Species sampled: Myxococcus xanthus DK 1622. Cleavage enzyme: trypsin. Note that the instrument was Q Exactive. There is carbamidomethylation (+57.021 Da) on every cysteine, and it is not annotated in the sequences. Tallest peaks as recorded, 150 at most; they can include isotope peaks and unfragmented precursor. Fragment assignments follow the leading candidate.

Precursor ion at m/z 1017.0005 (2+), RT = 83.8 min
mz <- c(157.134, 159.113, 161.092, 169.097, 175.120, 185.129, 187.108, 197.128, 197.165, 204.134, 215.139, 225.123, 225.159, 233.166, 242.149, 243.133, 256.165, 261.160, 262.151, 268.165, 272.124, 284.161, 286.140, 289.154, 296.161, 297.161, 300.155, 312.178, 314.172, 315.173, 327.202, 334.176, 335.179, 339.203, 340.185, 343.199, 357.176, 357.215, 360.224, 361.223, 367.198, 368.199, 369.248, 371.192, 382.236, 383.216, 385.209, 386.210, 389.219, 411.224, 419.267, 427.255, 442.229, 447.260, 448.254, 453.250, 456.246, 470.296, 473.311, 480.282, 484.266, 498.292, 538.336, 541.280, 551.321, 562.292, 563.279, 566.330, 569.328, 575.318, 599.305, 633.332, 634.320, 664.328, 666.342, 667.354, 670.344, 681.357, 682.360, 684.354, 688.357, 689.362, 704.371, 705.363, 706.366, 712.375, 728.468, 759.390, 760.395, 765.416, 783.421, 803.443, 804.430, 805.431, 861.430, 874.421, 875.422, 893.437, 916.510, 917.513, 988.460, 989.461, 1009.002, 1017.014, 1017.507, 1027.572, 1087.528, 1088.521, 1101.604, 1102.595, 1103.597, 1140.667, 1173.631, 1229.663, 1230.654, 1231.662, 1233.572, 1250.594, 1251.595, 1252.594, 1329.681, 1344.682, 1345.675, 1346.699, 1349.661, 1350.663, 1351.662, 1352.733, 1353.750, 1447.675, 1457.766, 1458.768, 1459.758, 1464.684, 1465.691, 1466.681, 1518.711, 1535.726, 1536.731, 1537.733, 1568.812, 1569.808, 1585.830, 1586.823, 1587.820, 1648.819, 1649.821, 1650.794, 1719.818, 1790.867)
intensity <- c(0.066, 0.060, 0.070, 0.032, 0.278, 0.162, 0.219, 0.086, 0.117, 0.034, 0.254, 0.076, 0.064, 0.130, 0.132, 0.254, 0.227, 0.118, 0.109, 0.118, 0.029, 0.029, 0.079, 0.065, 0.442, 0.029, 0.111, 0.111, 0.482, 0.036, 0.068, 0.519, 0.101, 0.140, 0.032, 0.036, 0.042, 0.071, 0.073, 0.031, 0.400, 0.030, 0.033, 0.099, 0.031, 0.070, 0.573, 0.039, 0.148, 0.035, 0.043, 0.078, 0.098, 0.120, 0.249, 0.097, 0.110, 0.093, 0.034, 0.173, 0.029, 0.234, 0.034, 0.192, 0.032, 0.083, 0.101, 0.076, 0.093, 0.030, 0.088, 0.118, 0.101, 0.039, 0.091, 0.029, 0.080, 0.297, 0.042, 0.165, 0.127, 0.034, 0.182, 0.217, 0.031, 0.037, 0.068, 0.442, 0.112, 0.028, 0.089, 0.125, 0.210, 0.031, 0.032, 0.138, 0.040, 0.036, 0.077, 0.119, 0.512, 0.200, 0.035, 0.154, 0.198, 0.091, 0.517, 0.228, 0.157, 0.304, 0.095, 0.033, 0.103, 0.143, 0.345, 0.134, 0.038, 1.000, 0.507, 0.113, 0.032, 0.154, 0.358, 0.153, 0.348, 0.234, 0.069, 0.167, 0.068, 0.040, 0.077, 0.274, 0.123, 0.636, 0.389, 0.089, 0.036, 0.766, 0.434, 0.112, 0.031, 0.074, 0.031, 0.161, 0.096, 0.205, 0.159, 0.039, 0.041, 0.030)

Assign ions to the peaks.
175.12: y1+, 312.18: y2+, 383.22: y3+, 484.27: y4+, 541.28: y5+, 688.36: y6+, 759.39: y7+, 874.42: y8+, 988.46: y9+, 1087.53: y10+, 1250.59: y11+, 1349.66: y12+, 1464.68: y13+, 1535.73: y14+, 1648.82: y15+, 1719.82: y16+, 1790.87: y17+, 243.13: b2+, 314.17: b3+, 385.21: b4+, 498.29: b5+, 569.33: b6+, 684.35: b7+, 783.42: b8+, 1345.68: b13+, 1650.79: b16+, 670.34: y6-H2O+, 1233.57: y11-NH3+, 1447.68: y13-NH3+, 1518.71: y14-NH3+, 225.12: b2-H2O+, 296.16: b3-H2O+, 367.20: b4-H2O+, 480.28: b5-H2O+, 551.32: b6-H2O+, 666.34: b7-H2O+, 765.42: b8-H2O+, 215.14: a2+, 357.22: a4+, 470.30: a5+, 1017.01: p++, 157.13: internal LA-CO, 185.13: internal LA, 256.17: internal LAA, 286.14: internal ADV, 300.16: internal LAD, 327.20: internal AALA, 369.25: internal LAAL, 371.19: internal ALAD, 297.16: b3-H2O+ iso1, 315.17: b3+ iso1, 368.20: b4-H2O+ iso1, 386.21: b4+ iso1, 689.36: y6+ iso1, 760.40: y7+ iso1, 875.42: y8+ iso1, 989.46: y9+ iso1, 1017.51: p++ iso1, 1251.60: y11+ iso1, 1252.59: y11+ iso2, 1350.66: y12+ iso1, 1351.66: y12+ iso2, 1465.69: y13+ iso1, 1536.73: y14+ iso1, 1537.73: y14+ iso2, 1649.82: y15+ iso1

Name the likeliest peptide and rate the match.
  ELAALADVYVNDAFGTAHR (strong)

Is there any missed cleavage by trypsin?
It has none.